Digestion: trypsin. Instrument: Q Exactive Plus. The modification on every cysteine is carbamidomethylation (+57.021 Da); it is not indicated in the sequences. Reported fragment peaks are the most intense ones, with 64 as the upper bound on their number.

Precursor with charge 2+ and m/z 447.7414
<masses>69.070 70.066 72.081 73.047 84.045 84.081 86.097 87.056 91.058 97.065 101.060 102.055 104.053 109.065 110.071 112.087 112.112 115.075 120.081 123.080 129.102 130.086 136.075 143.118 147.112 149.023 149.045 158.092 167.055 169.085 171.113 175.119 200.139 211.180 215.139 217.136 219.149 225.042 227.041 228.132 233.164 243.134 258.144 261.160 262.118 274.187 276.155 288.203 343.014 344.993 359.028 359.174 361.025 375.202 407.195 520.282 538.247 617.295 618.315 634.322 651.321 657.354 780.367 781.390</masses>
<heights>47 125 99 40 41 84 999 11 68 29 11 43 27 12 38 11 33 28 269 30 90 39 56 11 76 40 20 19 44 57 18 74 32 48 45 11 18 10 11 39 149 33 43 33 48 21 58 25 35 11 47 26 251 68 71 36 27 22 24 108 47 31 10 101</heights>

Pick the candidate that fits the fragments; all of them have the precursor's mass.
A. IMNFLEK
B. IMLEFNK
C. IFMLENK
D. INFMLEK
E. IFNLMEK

Option E, IFNLMEK.

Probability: 99%
Labelled peaks: 84.045 = immonium E-H2O; 84.081 = immonium K-NH3; 86.097 = immonium L/I; 87.056 = immonium N; 102.055 = immonium E; 104.053 = immonium M; 120.081 = immonium F; 129.102 = y1-H2O; 130.086 = y1-NH3; 147.112 = y1; 200.139 = int. NL-CO; 228.132 = int. NL; 233.164 = a2; 258.144 = y2-H2O; 261.160 = b2; 262.118 = int. FN; 276.155 = y2; 359.174 = int. NLM; 375.202 = b3; 407.195 = y3; 520.282 = y4; 617.295 = y5-NH3; 634.322 = y5; 781.390 = y6